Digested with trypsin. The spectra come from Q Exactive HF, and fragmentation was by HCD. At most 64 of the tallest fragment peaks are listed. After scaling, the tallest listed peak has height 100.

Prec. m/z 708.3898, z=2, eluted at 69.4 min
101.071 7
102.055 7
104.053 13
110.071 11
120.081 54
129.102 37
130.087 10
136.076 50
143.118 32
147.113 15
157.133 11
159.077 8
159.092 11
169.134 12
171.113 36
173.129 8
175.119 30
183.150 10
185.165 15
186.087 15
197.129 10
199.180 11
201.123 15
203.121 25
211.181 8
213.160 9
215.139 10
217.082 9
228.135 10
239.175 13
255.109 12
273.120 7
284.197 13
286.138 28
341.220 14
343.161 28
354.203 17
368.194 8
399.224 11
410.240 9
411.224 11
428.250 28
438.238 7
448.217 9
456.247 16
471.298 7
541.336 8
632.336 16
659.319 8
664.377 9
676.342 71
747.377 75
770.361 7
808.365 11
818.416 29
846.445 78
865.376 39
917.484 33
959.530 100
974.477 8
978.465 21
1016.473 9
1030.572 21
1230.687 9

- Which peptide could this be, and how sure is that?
  GQSLIVWAISEGR
Estimated probability: 0.90
Alternative assignments: none

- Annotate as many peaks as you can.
    917.484 y(8)+
  175.119 y(1)+
  818.416 y(7)+
  1030.572 y(9)+
  632.336 y(6)+
  186.087 b(2)+
  255.109 b(3)-H2O+
  159.092 W immonium
  448.217 y(4)+
  1230.687 y(11)+
  368.194 b(4)-H2O+
  101.071 Q immonium
  273.120 b(3)+
  102.055 E immonium